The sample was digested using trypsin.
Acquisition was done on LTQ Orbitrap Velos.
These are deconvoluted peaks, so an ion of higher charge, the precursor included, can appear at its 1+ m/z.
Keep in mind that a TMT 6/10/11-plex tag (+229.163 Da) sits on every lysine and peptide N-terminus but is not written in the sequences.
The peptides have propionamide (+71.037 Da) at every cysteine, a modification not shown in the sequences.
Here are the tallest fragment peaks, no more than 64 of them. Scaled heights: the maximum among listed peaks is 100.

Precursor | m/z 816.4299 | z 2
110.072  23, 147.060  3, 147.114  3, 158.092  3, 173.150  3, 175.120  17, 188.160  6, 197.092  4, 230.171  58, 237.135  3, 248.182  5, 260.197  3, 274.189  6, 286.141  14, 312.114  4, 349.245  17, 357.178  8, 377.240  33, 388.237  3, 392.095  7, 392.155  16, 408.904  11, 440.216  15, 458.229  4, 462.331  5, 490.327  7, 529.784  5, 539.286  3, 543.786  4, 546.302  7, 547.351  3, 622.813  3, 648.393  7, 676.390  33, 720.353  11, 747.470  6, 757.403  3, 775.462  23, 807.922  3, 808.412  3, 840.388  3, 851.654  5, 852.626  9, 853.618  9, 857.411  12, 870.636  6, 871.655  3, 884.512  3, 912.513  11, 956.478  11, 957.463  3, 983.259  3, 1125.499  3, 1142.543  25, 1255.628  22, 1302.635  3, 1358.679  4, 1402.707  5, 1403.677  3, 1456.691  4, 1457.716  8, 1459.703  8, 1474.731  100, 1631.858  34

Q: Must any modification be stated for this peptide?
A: No, none to report.

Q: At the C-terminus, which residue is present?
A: Arginine, i.e. R.

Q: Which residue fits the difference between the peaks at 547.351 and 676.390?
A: Gap of 129.039 observed, consistent with residue mass 129.043 for glutamate (E).

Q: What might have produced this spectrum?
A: FLGEVHCGTNVR [99%]

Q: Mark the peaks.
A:
175.120,y1
274.189,y2
388.237,y3
546.302,y5
720.353,y6
857.411,y7
956.478,y8
1142.543,y10
1255.628,y11
377.240,b1
490.327,b2
547.351,b3
676.390,b4
775.462,b5
912.513,b6
543.786,b7²⁺
622.813,b9²⁺
1358.679,b10
158.092,y1-NH3
840.388,y7-NH3
349.245,a1
462.331,a2
648.393,a4
807.922,prec-NH3²⁺
1631.858,prec
237.135,int VH
286.141,int GEV
312.114,int HC
110.072,H immonium
230.171,cleaved tag

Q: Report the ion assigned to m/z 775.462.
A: That's b5 at m/z 775.462, in other words the first 5 residues (FLGEV), charge 1+.

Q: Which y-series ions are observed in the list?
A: y1, y2, y3, y5, y6, y7, y8, y10 and y11.